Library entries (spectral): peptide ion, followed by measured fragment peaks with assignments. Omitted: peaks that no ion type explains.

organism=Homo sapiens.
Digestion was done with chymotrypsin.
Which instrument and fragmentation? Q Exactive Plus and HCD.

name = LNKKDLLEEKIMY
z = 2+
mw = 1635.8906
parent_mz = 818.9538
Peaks
104.053:263 <Imm-M>
136.076:360 <Imm-Y>
182.081:601 <y1>
228.134:183 <b2>
313.121:418 <y2>
606.355:926 <b10++>
653.890:297 <b11-H2O++>
662.896:1000 <b11++>
728.418:854 <b12++>
810.440:182 <p-NH3++>
825.529:200 <b7>
954.573:183 <b8>
1083.597:358 <b9>
1153.578:177 <y9>
1211.710:189 <b10>
Match probability: 99%